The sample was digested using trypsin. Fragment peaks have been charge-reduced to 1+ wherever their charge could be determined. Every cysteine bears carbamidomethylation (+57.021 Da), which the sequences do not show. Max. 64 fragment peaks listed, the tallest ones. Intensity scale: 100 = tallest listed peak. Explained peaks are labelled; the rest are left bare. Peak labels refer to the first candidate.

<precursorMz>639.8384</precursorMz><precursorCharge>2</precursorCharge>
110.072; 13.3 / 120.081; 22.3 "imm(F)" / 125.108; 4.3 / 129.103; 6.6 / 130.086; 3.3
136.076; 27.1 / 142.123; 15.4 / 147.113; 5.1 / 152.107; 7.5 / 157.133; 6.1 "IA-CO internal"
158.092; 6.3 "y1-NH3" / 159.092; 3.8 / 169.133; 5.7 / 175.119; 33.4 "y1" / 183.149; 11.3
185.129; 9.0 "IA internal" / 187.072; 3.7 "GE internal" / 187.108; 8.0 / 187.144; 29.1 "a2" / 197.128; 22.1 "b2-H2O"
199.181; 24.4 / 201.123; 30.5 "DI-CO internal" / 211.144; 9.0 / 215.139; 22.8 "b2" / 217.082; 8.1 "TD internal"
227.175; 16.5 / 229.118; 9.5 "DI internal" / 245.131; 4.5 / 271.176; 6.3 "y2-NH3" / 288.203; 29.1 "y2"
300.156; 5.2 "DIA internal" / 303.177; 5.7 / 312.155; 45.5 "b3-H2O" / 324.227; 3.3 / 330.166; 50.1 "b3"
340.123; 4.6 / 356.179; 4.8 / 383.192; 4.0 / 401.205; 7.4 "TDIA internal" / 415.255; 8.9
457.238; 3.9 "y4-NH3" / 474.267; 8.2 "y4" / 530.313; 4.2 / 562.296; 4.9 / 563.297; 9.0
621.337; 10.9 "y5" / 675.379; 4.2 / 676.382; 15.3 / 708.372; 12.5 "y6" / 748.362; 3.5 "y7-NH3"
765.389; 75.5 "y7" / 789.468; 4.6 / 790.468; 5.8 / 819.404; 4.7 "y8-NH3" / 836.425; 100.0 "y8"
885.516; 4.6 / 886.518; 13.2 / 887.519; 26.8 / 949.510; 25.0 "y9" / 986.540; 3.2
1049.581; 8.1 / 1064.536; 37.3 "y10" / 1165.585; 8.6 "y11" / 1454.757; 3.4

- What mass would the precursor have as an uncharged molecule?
  1277.662 Da, obtained as 2 × (m/z − 1.00728).

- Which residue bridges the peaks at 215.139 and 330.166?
  The observed gap, 115.027, agrees with the residue mass of aspartate (D), 115.027.

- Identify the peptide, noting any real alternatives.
  LTDIAGSFGELR
ID confidence: 99%

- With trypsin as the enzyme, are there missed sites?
  Missed cleavages: none.